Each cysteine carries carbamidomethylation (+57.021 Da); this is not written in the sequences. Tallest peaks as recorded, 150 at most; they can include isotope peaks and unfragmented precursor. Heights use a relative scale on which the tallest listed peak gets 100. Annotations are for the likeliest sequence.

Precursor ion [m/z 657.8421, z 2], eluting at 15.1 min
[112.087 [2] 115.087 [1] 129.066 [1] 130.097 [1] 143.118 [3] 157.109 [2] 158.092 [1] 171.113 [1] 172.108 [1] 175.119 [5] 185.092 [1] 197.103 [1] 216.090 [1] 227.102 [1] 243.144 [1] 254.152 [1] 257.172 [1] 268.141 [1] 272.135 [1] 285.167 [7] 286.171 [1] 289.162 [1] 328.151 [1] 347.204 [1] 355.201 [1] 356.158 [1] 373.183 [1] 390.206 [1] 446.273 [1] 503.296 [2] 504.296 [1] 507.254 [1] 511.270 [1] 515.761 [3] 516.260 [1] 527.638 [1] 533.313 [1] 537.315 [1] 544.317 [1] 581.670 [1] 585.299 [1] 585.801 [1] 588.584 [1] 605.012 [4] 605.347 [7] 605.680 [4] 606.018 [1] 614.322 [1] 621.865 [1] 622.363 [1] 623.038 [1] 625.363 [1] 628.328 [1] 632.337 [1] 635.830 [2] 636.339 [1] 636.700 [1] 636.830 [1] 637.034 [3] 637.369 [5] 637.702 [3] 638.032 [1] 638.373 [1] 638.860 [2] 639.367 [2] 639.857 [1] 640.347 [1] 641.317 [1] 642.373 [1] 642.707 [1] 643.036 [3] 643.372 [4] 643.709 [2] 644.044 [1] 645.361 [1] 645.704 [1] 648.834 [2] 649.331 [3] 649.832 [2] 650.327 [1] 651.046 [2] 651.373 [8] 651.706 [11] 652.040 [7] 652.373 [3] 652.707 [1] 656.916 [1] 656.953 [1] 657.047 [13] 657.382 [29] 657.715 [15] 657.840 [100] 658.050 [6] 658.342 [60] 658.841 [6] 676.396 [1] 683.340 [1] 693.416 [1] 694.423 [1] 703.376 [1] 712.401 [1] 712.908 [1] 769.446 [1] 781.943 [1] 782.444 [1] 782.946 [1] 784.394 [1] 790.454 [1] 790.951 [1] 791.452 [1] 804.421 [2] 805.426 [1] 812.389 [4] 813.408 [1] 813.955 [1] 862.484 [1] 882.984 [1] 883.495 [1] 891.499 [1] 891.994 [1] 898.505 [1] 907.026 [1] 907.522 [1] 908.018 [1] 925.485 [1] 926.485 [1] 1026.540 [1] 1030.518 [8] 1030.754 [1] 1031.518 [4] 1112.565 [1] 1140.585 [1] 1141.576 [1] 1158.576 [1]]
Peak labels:
  112.087 immonium R-NH3
  129.066 b2
  157.109 y1-H2O
  158.092 y1-NH3
  175.119 y1
  257.172 a3
  268.141 b3-NH3
  272.135 y2-NH3
  285.167 b3
  286.171 b3 13C
  289.162 y2
  328.151 internal PET
  373.183 y3-NH3
  390.206 y3
  503.296 y4
  504.296 y4 13C
  507.254 y9-NH3 2+
  511.270 b5
  515.761 y9 2+
  516.260 y9 2+ 13C
  585.299 y10-NH3 2+
  585.801 y10-NH3 2+ 13C
  614.322 y5-H2O
  632.337 y5
  641.317 internal PETAEI
  648.834 parent-H2O 2+
  649.331 parent-NH3 2+
  649.832 parent-NH3 2+ 13C
  657.840 parent 2+
  658.342 parent 2+ 13C
  658.841 parent 2+ 13C2
  683.340 b7
  703.376 y6
  784.394 a8
  804.421 y7
  805.426 y7 13C
  812.389 b8
  925.485 b9
  926.485 b9 13C
  1026.540 b10
  1030.518 y9
  1031.518 y9 13C
  1112.565 a11
  1140.585 b11
Interpretation: AGRPETAEITNR
ID confidence: 99%
Alternative assignments: none close
Formula: C53H91N19O20
Calculated monoisotopic mass: 1313.6688 Da
Error: +0.7 ppm
Share of listed intensity explained: 57%
Bonds covered: 9 of 11
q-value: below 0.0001
Neutral mass: 1313.670 Da

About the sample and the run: Sample species: Frankia alni ACN14a. Proteins briefly run into SDS-PAGE, excised as a single band, trypsin-digested; peptides analysed by nanoLC-MS/MS on a Q Exactive HF. The sample: strain: ACN14a. Proteins were digested with trypsin.